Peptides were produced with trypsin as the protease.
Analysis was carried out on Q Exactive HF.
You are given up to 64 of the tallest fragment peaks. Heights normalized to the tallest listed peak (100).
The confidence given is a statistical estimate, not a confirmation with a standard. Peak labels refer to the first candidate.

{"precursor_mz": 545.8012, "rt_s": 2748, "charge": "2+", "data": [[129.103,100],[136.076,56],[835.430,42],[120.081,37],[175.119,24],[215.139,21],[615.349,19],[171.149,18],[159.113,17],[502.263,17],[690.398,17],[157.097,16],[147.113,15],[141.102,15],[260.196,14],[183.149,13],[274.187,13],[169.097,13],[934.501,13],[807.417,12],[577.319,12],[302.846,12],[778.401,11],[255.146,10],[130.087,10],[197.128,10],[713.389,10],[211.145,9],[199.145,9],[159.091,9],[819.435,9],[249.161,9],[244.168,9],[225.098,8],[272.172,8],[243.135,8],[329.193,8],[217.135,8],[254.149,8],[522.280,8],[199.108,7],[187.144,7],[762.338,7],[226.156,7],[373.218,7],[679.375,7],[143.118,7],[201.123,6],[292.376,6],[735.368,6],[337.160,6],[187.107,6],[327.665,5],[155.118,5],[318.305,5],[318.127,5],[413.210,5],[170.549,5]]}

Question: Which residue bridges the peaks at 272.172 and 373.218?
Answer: The residue matching the gap of 101.046 is threonine (T), residue mass 101.048.

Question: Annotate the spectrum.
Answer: 129.103 (a2); 136.076 (immonium Y); 157.097 (b2); 171.149 (internal-VV-CO); 175.119 (y1); 199.108 (internal-TP); 199.145 (internal-VV); 215.139 (internal-IE-CO); 243.135 (internal-IE); 255.146 (y2-NH3); 272.172 (y2); 373.218 (y3); 502.263 (y4); 615.349 (y5); 778.401 (y6); 835.430 (y7); 934.501 (y8)

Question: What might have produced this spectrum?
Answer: GVVGYIETPR
Match confidence: 0.90

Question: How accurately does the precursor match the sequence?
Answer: Calculation gives m/z 545.7982, hence an error of +5.5 ppm.